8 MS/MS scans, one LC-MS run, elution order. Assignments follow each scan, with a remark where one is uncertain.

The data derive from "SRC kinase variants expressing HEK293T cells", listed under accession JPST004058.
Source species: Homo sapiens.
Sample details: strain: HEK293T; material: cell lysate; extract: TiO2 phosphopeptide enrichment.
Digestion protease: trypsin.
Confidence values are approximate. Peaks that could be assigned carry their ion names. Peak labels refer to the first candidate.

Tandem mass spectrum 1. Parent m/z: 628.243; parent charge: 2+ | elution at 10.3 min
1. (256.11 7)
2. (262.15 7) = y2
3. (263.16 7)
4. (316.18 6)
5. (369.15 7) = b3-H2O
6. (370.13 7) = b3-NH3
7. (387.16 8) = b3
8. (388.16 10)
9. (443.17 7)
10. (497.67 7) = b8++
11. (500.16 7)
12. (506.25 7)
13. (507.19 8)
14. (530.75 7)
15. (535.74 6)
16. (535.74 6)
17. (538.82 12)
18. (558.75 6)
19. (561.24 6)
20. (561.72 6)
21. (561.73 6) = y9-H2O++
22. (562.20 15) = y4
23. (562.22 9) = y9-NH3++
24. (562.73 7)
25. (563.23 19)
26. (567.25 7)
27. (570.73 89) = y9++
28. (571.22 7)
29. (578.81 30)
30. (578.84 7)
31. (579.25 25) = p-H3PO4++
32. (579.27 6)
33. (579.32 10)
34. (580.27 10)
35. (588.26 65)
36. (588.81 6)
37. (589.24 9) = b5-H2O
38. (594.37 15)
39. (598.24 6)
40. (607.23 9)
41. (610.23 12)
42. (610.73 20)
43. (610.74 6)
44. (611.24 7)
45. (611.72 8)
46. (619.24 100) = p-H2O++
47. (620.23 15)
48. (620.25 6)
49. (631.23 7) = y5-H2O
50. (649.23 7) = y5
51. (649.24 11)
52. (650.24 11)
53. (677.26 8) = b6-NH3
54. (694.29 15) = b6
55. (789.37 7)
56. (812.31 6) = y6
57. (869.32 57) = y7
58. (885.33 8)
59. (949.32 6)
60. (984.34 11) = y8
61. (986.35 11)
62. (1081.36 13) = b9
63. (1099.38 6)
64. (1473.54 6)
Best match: DRDGYSY(ph)GSR
How sure: 99%
Modified residues: phosphorylation on Y7
Chemical formula: C48H71N16O22P
Share of listed intensity explained: 48%

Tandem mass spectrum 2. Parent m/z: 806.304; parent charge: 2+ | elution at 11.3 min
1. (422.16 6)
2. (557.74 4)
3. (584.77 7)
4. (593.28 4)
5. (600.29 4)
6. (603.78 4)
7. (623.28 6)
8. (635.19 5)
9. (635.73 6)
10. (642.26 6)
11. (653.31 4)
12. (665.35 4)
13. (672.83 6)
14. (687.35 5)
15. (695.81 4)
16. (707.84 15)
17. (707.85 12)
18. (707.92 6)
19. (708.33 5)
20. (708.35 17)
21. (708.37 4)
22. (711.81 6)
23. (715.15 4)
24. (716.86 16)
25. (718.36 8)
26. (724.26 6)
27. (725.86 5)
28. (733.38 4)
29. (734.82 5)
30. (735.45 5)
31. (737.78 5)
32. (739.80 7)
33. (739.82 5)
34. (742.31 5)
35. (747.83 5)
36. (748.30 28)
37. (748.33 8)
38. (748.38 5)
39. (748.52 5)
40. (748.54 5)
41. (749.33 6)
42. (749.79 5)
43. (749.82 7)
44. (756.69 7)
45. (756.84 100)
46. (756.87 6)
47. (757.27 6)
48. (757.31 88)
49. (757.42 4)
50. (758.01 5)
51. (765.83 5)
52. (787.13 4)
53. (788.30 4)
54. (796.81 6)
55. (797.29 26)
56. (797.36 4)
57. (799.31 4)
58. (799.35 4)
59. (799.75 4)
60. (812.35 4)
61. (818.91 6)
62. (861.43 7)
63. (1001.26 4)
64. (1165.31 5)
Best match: none found

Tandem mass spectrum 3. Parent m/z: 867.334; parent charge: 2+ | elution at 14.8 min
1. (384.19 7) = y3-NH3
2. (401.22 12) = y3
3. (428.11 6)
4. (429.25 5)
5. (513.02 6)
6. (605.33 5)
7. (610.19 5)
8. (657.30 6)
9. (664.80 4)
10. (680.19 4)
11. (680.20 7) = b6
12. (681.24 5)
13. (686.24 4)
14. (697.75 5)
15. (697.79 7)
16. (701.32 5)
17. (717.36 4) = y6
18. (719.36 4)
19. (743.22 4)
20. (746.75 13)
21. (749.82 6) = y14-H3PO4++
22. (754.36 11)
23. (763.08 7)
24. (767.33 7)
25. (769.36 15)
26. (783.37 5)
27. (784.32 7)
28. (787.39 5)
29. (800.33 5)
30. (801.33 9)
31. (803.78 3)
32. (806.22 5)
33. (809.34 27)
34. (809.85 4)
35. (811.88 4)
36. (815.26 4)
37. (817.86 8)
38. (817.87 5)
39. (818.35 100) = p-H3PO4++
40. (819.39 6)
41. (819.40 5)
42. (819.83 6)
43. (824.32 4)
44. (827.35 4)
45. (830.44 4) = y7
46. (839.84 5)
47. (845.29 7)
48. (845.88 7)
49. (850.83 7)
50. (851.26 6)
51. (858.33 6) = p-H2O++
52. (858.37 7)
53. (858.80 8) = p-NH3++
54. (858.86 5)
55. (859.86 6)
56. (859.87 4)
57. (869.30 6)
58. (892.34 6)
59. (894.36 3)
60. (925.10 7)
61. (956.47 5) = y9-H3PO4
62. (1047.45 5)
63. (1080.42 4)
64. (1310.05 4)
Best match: HSNS(ph)SSGS(ph)LTNTPER
How sure: 25%
Lower-ranked matches: HS(ph)NSSSGS(ph)LTNTPER, 25%; HSNSSS(ph)GS(ph)LTNTPER, 15%; HSNSS(ph)SGS(ph)LTNTPER, 10%
Positional isomers that this scan does not fully resolve.

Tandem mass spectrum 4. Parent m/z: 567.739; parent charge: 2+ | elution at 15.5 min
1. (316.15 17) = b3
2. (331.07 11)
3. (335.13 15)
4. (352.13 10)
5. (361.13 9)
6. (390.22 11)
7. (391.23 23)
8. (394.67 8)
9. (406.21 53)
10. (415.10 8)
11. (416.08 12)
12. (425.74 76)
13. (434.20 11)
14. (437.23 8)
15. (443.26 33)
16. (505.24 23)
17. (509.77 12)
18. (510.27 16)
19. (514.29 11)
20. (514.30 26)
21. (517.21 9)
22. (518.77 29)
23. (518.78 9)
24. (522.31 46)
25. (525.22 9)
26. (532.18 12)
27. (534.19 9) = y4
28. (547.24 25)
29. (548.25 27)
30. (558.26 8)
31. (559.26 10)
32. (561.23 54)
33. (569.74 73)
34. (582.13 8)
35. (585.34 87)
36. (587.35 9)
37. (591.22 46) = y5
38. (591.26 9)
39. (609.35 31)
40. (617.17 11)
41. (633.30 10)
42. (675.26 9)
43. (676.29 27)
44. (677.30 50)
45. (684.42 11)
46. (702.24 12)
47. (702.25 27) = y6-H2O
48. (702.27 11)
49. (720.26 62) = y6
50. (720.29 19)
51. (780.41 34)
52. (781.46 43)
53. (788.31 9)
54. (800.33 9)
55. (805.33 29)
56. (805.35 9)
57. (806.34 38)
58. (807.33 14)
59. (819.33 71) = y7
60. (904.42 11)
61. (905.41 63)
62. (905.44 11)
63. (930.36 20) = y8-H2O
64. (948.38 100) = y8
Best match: SVEVEGY(ph)GSK
How sure: 99%
Modified residues: phosphorylation on Y7
Chemical formula: C45H72N11O21P
Share of listed intensity explained: 22%
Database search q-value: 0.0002

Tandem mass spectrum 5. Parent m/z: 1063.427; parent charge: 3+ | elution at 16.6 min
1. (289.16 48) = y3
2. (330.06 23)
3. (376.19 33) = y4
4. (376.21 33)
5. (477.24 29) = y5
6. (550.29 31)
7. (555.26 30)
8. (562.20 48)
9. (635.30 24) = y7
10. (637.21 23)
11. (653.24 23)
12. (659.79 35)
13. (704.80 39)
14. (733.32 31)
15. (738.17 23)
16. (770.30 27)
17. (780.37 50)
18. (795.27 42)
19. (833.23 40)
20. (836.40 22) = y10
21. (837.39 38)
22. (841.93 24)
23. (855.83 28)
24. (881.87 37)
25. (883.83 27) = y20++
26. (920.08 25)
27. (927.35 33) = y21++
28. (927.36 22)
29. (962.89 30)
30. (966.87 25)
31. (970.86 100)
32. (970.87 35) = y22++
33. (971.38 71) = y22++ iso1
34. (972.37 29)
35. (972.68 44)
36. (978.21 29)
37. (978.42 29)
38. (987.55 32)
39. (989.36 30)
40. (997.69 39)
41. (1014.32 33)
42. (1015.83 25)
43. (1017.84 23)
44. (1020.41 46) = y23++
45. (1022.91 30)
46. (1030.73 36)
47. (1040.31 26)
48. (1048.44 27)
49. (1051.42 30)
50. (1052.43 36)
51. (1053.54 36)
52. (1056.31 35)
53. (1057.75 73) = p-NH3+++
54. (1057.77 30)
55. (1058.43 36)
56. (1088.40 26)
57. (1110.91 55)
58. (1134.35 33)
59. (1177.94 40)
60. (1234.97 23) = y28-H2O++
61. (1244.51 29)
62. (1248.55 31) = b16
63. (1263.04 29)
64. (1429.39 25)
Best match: GSQGGGGGGSSSSSVVSSGGDEGY(ph)GTGGGGSSATSGGR
How sure: 55%

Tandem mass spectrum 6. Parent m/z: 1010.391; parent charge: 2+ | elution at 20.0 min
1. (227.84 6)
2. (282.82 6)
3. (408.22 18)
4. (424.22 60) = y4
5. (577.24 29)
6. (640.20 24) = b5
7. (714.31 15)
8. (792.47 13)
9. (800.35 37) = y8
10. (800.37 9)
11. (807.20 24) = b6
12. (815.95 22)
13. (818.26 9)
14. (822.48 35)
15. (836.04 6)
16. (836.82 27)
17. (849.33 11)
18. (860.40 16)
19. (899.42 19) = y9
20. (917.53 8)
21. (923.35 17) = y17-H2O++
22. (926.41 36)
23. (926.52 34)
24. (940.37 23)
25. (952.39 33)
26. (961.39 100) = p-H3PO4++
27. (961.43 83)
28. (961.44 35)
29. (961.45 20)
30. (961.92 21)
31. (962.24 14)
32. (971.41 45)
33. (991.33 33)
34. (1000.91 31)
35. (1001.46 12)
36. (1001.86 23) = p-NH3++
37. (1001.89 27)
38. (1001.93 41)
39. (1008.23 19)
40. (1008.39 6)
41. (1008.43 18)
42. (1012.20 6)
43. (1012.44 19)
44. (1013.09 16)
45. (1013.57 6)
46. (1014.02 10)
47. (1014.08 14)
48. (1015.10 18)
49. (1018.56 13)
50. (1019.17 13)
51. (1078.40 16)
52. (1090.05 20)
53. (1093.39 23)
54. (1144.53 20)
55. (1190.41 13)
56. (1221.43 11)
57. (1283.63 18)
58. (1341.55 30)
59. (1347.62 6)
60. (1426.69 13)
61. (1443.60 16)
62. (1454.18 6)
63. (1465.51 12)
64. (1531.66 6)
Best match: RS(ph)SNDS(ph)LNSVSSSDGYGK
How sure: 35%
Lower-ranked matches: RSS(ph)NDS(ph)LNSVSSSDGYGK, 30%; RS(ph)SNDSLNS(ph)VSSSDGYGK, 5%; RSS(ph)NDSLNS(ph)VSSSDGYGK, 5%
Positional isomers that this scan does not fully resolve.

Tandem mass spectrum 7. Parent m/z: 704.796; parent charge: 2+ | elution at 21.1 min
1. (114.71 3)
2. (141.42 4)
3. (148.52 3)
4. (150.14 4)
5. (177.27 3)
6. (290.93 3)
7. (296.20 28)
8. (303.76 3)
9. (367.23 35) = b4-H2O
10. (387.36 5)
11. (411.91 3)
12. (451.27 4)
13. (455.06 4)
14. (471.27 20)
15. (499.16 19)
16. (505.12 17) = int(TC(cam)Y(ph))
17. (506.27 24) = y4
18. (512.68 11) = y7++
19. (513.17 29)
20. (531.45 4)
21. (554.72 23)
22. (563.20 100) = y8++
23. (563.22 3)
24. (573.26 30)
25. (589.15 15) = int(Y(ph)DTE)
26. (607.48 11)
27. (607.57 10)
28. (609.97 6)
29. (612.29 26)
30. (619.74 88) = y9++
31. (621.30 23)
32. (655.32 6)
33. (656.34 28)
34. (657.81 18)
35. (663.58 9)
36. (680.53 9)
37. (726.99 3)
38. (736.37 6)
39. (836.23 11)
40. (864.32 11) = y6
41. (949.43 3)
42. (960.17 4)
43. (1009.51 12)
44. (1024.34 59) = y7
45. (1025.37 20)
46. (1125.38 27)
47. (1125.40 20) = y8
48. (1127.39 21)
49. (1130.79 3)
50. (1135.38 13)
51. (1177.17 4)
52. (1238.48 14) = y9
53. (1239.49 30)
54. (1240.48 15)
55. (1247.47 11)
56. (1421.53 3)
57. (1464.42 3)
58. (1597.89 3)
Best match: AVITC(cam)Y(ph)DTETR
How sure: 99%
Modified residues: carbamidomethylation on C5 and phosphorylation on Y6
Chemical formula: C55H90N15O24PS
Share of listed intensity explained: 42%
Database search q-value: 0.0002

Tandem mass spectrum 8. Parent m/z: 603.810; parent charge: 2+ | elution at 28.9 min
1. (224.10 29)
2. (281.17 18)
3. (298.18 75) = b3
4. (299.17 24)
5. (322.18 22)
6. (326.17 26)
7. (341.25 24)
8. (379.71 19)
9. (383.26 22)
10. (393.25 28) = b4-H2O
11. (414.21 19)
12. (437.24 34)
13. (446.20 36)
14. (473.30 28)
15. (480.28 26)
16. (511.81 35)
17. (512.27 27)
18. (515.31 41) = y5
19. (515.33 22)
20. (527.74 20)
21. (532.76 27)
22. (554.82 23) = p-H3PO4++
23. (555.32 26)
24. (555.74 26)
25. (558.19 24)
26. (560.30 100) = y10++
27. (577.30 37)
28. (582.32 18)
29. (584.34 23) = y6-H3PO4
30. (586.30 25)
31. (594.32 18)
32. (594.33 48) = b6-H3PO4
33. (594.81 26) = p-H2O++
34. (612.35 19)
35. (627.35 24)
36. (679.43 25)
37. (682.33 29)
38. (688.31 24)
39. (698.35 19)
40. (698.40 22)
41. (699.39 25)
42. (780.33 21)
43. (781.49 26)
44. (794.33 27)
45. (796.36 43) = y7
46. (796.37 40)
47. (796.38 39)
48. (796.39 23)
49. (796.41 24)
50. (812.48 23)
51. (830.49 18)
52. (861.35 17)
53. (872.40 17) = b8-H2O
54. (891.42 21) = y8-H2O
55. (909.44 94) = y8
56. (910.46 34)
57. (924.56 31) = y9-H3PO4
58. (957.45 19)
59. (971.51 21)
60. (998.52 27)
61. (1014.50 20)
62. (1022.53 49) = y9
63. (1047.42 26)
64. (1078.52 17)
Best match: SPLLNS(ph)PTVAK
How sure: 99%
Modified residues: phosphorylation on S6
Chemical formula: C50H88N13O19P
Share of listed intensity explained: 33%
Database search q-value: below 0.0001